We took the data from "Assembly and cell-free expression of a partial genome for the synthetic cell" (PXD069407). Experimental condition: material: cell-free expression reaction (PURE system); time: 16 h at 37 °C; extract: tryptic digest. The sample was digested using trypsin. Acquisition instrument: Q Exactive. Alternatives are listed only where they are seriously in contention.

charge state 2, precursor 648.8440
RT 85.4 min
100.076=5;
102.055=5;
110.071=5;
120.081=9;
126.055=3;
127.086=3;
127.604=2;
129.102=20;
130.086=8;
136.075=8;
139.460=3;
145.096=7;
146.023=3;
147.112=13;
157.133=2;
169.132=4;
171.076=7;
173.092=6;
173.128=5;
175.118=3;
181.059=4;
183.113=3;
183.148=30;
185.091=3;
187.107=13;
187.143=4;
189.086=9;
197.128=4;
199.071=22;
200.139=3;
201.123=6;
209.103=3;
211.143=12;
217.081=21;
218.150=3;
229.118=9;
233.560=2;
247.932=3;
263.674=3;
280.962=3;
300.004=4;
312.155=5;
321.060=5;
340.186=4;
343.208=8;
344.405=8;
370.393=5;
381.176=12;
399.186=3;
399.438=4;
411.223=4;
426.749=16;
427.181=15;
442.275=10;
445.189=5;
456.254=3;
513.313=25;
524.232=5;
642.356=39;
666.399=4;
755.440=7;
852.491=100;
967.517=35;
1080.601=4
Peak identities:
| m/z | ion |
|---|---|
| 102.055 | a1 |
| 173.128 | int(SI-CO) |
| 183.113 | int(SI-H2O) |
| 183.148 | int(PI-CO) |
| 187.107 | y2 |
| 189.086 | a2 |
| 199.071 | b2-H2O |
| 201.123 | int(SI) |
| 211.143 | int(PI) |
| 217.081 | b2 |
| 229.118 | int(ID) |
| 312.155 | b3-H2O |
| 340.186 | int(PIE) |
| 343.208 | y3 |
| 411.223 | int(PIEA) |
| 426.749 | y8++ |
| 427.181 | b4-H2O |
| 442.275 | y4 |
| 445.189 | b4 |
| 456.254 | int(EAVR) |
| 513.313 | y5 |
| 524.232 | b5-H2O |
| 642.356 | y6 |
| 755.440 | y7 |
| 852.491 | y8 |
| 967.517 | y9 |
| 1080.601 | y10 |
Matches: {"ESIDPIEAVRPA": 0.99}
Monoisotopic mass: 1295.6721 Da; Mass error: +1.0 ppm; Intensity explained: 68%; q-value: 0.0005; Specificity: one end was not made by the enzyme